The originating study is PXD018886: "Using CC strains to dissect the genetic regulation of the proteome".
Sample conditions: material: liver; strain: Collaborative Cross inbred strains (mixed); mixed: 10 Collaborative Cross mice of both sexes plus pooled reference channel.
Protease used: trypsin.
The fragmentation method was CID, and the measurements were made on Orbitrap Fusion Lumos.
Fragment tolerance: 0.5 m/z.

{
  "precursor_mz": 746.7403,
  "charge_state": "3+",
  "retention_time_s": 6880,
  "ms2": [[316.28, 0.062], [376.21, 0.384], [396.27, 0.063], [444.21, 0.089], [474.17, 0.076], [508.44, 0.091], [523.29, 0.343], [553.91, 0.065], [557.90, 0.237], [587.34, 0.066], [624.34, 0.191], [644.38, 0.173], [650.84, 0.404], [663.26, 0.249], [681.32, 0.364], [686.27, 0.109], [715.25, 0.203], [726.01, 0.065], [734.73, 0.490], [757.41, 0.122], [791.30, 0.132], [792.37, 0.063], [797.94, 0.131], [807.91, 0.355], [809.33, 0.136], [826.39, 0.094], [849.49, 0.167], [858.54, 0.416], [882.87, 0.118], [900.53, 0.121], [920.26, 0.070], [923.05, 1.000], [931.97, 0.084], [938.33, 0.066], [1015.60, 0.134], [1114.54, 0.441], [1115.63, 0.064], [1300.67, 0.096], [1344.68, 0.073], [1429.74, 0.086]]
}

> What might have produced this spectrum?
  [+229.1629]-EEVVTLDVWEQGTFK[+229.1629] | almost certain

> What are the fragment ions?
376.21 is y1; 508.44 is b7 2+; 523.29 is y2; 553.91 is y7-H2O 2+; 557.90 is b8 2+; 587.34 is b3; 624.34 is y3; 650.84 is b9 2+; 663.26 is y4-H2O; 681.32 is y4; 686.27 is b4; 715.25 is b10 2+; 807.91 is b12 2+; 809.33 is y5; 826.39 is y12 2+; 849.49 is b13-H2O 2+; 858.54 is b13 2+; 900.53 is b6; 923.05 is b14-H2O 2+; 938.33 is y6; 1015.60 is b7; 1114.54 is b8; 1115.63 is b8 isotope; 1300.67 is b9; 1429.74 is b10

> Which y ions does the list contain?
y1, y2, y3, y4, y5, y6 and y12.

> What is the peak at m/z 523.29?
m/z 523.29: y2, the last 2 residues (FK), charge 1+.

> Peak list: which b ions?
b3, b4, b6, b7, b8, b9, b10, b12 and b13.

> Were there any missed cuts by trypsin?
None present.